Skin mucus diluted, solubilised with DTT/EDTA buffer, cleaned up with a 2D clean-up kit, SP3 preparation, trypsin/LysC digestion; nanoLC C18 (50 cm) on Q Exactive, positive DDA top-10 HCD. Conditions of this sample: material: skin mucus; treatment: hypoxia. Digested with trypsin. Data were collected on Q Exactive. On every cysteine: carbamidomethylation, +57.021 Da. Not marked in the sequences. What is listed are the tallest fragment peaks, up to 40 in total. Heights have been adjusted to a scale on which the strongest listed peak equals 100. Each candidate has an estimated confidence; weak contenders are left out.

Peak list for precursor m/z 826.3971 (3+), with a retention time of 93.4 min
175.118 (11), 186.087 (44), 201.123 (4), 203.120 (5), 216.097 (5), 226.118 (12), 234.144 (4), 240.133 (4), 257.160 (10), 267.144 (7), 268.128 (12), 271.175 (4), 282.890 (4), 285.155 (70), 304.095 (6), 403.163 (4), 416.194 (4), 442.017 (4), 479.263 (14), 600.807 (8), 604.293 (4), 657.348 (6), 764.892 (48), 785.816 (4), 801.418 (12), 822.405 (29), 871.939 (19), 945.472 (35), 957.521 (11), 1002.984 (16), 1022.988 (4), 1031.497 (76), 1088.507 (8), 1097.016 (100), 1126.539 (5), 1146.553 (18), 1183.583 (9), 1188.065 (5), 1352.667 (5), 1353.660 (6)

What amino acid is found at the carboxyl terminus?
That is arginine (R).

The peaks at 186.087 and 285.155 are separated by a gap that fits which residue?
Gap 99.068: valine (V), residue mass 99.068.

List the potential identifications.
NAVMGDFVDSQIGADRPGSASVQR 0.99

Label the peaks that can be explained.
y1	175.12
b2	186.09
internal-SQ	216.10
a3	257.16
b3-H2O	267.14
b3-NH3	268.13
b3	285.16
internal-MGD	304.10
internal-VMGD	403.16
b4	416.19
y9++	479.26
y12++	600.81
y13++	657.35
y15++	764.89
y8	801.42
y16++	822.41
y17++	871.94
y18++	945.47
y9	957.52
y19++	1002.98
y20-NH3++	1022.99
y20++	1031.50
y21-NH3++	1088.51
y21++	1097.02
y22++	1146.55
y12-NH3	1183.58

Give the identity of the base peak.
Ion: y21++. m/z: 1097.016. Corresponds to the last 21 residues (MGDFVDSQIGADRPGSASVQR), charge 2+.

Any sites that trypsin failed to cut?
No site was missed.

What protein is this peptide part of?
Ribosomal protein S6 kinase (RPS6KA4, A0A671U4D1), residues 388 to 411.

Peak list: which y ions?
y1, y8, y9, y12, y13, y15, y16, y17, y18, y19, y20, y21 and y22.